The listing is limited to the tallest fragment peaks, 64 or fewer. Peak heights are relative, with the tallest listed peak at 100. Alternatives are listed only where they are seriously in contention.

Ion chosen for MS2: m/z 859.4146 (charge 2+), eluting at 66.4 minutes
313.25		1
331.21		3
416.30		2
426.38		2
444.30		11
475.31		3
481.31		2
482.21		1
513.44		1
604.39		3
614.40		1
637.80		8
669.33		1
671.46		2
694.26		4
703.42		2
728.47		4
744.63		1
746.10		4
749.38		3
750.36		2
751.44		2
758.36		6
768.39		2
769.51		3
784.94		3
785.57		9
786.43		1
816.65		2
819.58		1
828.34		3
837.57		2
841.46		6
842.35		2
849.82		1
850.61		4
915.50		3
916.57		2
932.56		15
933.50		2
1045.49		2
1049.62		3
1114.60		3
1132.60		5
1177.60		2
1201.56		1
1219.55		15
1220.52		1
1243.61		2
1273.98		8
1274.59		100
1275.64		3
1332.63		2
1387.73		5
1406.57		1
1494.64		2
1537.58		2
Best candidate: TTQIPQWC[Carbamidomethyl]VEYMR[Label:13C(6)]
Conf.: 0.99
Modified residues: carbamidomethylation on C8 and a heavy SILAC label on R13
Molecular formula: C69[13C]6H114N20O22S2
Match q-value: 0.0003
From protein: ATP-dependent RNA helicase DHX15 (Dhx15, O35286)
Measured neutral mass: 1716.815 Da
Stretches of unproven order: P5-Q6, W7-C8, Y11-R13
Peaks accounted for: 475.31: y3; 604.39: y4; 703.42: y5; 1049.62: y7; 1274.59: y9; 637.80: y9^2; 1387.73: y10; 758.36: y11^2; 331.21: b3; 444.30: b4; 1114.60: b9; 1243.61: b10; 749.38: y11-H2O^2; 313.25: b3-H2O; 837.57: b7-H2O; 850.61: parent-H2O^2; 1275.64: y9 iso1

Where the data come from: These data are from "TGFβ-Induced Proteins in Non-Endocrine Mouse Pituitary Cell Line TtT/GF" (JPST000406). Species of origin: Mus musculus. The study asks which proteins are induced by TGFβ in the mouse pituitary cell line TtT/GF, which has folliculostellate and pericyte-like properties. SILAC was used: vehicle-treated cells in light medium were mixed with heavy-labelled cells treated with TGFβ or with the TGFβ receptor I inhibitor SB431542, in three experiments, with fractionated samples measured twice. Sample details: strain: TtT/GF; material: cultured cells; silac mix: vehicle (light) and TGFβ (heavy); fraction: fraction 10. Peptides were generated by digestion with trypsin. These spectra were measured on LTQ Orbitrap. Low-resolution MS/MS; allow 0.5 m/z on fragment masses.